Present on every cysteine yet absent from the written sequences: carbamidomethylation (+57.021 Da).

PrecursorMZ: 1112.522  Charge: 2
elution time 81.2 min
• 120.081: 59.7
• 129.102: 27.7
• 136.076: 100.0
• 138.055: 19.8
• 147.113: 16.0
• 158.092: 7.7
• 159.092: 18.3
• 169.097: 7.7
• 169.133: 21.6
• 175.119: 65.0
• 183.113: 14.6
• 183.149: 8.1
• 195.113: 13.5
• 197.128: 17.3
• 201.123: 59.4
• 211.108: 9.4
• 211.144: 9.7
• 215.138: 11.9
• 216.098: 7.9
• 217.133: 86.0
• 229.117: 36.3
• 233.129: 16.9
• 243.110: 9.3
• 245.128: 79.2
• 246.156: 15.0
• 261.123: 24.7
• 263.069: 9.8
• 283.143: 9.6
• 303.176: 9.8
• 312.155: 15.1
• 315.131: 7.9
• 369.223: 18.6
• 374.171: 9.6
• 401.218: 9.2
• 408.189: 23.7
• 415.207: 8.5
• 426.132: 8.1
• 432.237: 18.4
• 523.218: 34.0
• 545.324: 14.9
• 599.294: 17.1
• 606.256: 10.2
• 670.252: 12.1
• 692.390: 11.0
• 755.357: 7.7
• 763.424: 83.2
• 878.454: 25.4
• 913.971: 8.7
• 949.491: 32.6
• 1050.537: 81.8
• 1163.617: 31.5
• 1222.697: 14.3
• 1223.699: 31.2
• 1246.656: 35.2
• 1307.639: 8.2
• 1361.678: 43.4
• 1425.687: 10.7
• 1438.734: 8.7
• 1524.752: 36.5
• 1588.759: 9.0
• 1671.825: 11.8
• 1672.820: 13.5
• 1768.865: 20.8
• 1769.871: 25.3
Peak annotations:
* 120.081 = Imm-F
* 136.076 = Imm-Y
* 158.092 = y1-NH3
* 159.092 = Imm-W
* 175.119 = y1
* 197.128 = IT-H2O internal
* 201.123 = a2
* 211.108 = b2-H2O
* 215.138 = IT internal
* 217.133 = PF-CO internal
* 229.117 = b2
* 233.129 = YP-CO internal
* 245.128 = PF internal
* 246.156 = y2
* 261.123 = YP internal
* 263.069 = DM(ox) internal
* 374.171 = b3-H2O
* 415.207 = y3-NH3
* 426.132 = YDM(ox) internal
* 432.237 = y3
* 523.218 = PFYD internal
* 545.324 = y4
* 670.252 = PFYDM(ox) internal
* 692.390 = y5
* 763.424 = y6
* 878.454 = y7
* 949.491 = y8
* 1050.537 = y9
* 1163.617 = y10
* 1246.656 = y11-CH4SO
* 1425.687 = y12
* 1524.752 = y13-CH4SO
* 1588.759 = y13
* 1671.825 = y14-CH4SO
* 1672.820 = y14-CH4SO isotope
* 1768.865 = y15-CH4SO
* 1769.871 = y15-CH4SO isotope
Ranking:
- EVYPFYDM(ox)ITADAFLWAR | 0.99
PTMs: oxidation on M8; Elemental formula: C106H146N22O29S; Monoisotopic mass: 2223.0347 Da; Bonds covered: 13 of 17; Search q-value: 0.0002; Protein's organism: Treponema denticola; Precursor neutral mass: 2223.029 Da

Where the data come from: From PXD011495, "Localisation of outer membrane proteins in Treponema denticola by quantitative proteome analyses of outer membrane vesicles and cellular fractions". Species: Treponema denticola ATCC 35405. The sample: strain: ATCC 35405. Proteolytic enzyme: trypsin. Measured on Q Exactive.